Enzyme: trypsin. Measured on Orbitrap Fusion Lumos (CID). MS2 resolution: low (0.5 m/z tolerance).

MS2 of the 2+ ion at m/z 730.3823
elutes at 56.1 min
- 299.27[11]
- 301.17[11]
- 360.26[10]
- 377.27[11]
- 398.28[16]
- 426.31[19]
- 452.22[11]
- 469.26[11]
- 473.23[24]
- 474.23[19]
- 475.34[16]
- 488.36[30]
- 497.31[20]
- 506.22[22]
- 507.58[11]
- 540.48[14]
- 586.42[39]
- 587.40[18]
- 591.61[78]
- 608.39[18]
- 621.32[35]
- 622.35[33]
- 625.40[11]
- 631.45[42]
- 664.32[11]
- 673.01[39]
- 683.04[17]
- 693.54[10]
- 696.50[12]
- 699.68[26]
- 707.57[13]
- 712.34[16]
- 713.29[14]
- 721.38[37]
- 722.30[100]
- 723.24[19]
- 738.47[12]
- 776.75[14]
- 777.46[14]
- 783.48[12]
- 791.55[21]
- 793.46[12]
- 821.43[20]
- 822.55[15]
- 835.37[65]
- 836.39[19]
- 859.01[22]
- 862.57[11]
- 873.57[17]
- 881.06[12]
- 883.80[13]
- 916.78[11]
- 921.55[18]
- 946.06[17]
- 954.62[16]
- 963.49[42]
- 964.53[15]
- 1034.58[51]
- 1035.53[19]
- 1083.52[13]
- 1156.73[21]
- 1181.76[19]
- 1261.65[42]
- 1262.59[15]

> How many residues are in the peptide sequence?
The peptide is 14 residues long.

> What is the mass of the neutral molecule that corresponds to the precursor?
Evaluating 2 × (m/z − 1.00728) gives 1458.750 Da.

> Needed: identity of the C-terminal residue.
Arginine, i.e. R.

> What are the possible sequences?
VVGGLAQLTDEMAR
P(correct): 0.99
Other candidates: -

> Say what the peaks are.
722.30 y6; 835.37 y7; 1034.58 y9; 1261.65 y12; 963.49 y8; 631.45 y12++; 721.38 p-H2O++; 621.32 y5; 506.22 y4; 821.43 b9-H2O; 497.31 b6; 723.24 y6 13C; 426.31 b5; 836.39 y7 13C; 1035.53 y9 13C; 608.39 b7-NH3; 398.28 a5; 954.62 b10; 1262.59 y12 13C; 964.53 y8 13C; 1083.52 b11; 738.47 b8; 469.26 a6; 625.40 b7; 377.27 y3

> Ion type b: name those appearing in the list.
b5, b6, b7, b8, b10 and b11.

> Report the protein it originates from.
Amine oxidase (H641_05123, U1FBD3), residues 208 to 221.